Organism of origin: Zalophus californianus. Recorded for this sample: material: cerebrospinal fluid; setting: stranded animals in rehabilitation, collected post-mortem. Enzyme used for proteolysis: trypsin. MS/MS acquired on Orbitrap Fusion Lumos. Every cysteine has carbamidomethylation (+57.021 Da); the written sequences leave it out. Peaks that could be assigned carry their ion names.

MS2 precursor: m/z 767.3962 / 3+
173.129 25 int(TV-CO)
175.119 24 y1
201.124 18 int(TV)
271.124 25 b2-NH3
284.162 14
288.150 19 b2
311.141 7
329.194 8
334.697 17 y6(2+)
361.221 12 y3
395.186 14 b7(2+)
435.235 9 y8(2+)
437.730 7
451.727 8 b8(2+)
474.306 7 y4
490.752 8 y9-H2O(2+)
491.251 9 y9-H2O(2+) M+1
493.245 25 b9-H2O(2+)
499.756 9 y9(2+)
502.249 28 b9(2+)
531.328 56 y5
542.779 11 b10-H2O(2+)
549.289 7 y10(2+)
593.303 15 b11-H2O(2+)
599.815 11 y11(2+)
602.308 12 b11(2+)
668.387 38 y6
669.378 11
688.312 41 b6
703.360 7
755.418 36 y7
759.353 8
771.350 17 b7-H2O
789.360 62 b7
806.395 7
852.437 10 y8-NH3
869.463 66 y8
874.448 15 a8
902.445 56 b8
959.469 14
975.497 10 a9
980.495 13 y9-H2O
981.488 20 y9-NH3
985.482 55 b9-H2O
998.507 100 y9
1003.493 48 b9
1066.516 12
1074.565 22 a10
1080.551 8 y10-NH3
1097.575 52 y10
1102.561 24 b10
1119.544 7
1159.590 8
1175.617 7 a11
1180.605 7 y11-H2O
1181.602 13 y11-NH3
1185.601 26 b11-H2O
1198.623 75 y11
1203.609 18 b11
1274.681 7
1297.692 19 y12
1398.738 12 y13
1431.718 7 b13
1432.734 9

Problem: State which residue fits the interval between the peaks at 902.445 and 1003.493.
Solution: Taking the difference yields 101.048, in agreement with threonine (T), residue mass 101.048.

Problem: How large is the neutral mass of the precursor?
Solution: In daltons, 2299.167, from (m/z − 1.00728) × 3.

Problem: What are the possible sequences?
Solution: MRPSTDTLTVTVENSHGLSVR
Match confidence: firm
Competing matches: none in contention